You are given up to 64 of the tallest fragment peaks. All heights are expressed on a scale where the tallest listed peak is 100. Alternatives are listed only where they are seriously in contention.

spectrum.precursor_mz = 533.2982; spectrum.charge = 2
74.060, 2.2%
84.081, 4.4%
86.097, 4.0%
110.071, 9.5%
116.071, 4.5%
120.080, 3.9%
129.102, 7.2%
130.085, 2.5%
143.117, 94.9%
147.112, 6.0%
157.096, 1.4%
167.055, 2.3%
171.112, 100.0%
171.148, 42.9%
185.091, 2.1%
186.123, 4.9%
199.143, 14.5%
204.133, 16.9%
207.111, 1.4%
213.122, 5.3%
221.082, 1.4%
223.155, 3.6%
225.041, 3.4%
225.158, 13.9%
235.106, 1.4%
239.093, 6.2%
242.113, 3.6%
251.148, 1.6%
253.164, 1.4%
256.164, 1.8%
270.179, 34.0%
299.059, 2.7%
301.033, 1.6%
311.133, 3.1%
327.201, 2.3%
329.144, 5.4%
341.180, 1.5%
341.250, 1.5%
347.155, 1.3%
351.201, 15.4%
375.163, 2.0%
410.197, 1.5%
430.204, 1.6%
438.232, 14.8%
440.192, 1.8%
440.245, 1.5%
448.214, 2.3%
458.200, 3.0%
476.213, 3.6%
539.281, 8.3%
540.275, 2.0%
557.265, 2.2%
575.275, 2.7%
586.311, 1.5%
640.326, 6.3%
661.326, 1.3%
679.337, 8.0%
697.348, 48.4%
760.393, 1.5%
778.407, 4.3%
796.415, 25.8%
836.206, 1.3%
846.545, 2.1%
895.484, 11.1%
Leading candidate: AVVVGTTSFGK
Match probability: 99%
Modifications: none
Monoisotopic mass: 1064.5866 Da
Precursor error: -4.5 ppm
Share of listed intensity explained: 81%
Cleavages seen: 9 of 10
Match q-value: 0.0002
From protein: Carboxy-terminal-processing protease (ctpA, A0A0K2GG72)
Residues the ladder does not order: A1-V2
Labelled peaks: y1 (147.11), y2 (204.13), y3 (351.20), y4 (438.23), y5 (539.28), y6 (640.33), y7 (697.35), y8 (796.42), y9 (895.48), b2 (171.11), b3 (270.18), y1-H2O (129.10), y1-NH3 (130.09), y2-H2O (186.12), y7-H2O (679.34), y8-H2O (778.41), a2 (143.12), internal VG (157.10), internal VV-CO (171.15), internal VV (199.14), internal SF-CO (207.11), internal SF (235.11), internal VVG (256.16), internal GTTS (347.16), T immonium (74.06), K-NH3 immonium (84.08), F immonium (120.08)

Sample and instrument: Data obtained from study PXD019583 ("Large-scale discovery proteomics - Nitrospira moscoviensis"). Origin (species): Nitrospira moscoviensis. The sample: run type: fraction series; strain: M-1; genome: NZ_CP011801.1; material: cells; medium: NOB mineral salts medium with nitrite; setting: membrane bioreactor, steady state; extract: soluble protein fraction, high pH reversed-phase fractionated; fraction: high pH fraction 5. Digestion: trypsin. Acquired on Q Exactive.